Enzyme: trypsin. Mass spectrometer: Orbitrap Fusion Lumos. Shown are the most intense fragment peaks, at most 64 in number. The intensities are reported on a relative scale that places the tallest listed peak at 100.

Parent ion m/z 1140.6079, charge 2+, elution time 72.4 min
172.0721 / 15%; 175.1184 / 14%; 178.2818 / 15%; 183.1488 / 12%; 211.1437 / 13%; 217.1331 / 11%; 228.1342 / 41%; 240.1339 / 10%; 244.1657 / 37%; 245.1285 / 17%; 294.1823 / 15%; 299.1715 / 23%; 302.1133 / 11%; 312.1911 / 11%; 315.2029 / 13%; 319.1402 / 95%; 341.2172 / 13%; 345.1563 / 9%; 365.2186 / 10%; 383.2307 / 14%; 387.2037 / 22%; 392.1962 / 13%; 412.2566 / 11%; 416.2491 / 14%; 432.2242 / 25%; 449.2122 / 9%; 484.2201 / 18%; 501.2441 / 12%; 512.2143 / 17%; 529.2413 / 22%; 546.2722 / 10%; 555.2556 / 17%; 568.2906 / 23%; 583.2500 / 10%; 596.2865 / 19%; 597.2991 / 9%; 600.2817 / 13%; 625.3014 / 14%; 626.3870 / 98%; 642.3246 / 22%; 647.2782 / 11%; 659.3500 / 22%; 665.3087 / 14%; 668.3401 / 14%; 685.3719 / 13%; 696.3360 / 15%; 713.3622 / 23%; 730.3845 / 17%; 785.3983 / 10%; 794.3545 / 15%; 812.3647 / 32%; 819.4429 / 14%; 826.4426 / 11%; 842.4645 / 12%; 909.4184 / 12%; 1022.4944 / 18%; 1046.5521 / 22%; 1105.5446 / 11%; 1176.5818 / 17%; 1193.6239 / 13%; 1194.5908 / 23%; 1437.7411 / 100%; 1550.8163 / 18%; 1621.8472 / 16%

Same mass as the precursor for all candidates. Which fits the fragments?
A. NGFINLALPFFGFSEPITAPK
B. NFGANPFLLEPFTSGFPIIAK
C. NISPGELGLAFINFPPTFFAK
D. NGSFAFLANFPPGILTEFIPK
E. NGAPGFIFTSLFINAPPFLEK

A

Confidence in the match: 99%
Identified fragments: 244.1657 y2 +PK; 315.2029 y3 +A; 416.2491 y4 +T; 626.3870 y6 +PI; 842.4645 y8 +SE; 1046.5521 y10 +GF; 1193.6239 y11 +F; 1437.7411 y13 +PF; 1550.8163 y14 +L; 1621.8472 y15 +A; 172.0721 b2 +NG; 319.1402 b3 +F; 432.2242 b4 +I; 546.2722 b5 +N; 659.3500 b6 +L; 730.3845 b7 +A; 1176.5818 y11-NH3; 302.1133 b3-NH3; 529.2413 b5-NH3; 642.3246 b6-NH3; 713.3622 b7-NH3; 826.4426 b8-NH3; 183.1488 internal LP-CO; 211.1437 internal LP; 217.1331 internal PF-CO; 228.1342 internal IN; 245.1285 internal PF; 294.1823 internal PIT-H2O; 299.1715 internal NLA; 312.1911 internal PIT; 341.2172 internal INL; 383.2307 internal PITA; 392.1962 internal PFF; 412.2566 internal INLA; 596.2865 internal PFFGF